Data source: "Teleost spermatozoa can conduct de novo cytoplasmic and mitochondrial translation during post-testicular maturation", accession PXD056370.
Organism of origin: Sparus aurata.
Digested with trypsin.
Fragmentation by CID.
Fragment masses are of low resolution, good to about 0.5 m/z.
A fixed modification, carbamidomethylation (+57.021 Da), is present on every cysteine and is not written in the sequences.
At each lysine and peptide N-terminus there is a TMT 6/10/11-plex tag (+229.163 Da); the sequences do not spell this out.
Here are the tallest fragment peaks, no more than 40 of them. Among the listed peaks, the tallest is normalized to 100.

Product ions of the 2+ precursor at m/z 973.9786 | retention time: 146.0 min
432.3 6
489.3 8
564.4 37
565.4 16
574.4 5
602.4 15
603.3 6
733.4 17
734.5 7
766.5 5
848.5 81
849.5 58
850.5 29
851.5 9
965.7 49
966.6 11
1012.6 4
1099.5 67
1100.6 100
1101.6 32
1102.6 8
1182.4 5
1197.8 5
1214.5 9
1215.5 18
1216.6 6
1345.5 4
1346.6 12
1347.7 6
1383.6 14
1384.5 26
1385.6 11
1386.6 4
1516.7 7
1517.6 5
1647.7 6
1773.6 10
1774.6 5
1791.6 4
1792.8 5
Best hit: AMGIMN(+0.98)SFVSDIFER (confidence 0.99)
Mods: deamidation on N6; Elemental formula: C83[13C]4H136N19[15N]O26S2; Calculated mass: 1945.9481 Da; Error: -2.8 ppm; Explained intensity: 41%; Observed mass: 1945.943 Da
Fragment ions: 432.3 = b2 | 489.3 = b3 | 564.4 = y4 | 565.4 = y4 M+1 | 574.4 = a4 | 602.4 = b4 | 603.3 = b4 M+1 | 733.4 = b5 | 734.5 = b5 M+1 | 766.5 = y6 | 848.5 = b6 | 1012.6 = y8 | 1099.5 = y9 | 1214.5 = y10 | 1345.5 = y11 | 1383.6 = b11